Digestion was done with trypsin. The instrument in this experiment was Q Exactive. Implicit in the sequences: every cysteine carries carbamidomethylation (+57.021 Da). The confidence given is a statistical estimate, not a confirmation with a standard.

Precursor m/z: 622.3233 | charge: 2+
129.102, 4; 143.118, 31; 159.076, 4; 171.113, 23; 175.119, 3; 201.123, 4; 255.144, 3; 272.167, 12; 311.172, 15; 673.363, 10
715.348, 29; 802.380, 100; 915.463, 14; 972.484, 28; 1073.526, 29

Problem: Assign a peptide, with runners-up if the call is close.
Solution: AVTGISGNNSAPR
Match confidence: secure
Alternatives: none

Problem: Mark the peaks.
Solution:
143.118 → a2
159.076 → internal-TG
171.113 → b2
175.119 → y1
201.123 → internal-VT
255.144 → y2-NH3
311.172 → b4-H2O
715.348 → y7
802.380 → y8
915.463 → y9
972.484 → b11
1073.526 → y11

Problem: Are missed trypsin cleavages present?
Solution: The peptide contains none.

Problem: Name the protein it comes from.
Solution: CCR4-NOT transcription complex subunit 10 (LOC101266237, A0A3Q7I0T0), residues 121 to 133.

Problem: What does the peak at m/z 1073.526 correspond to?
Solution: m/z 1073.526 corresponds to y11, i.e. the last 11 residues (TGISGNNSAPR), charge 1+.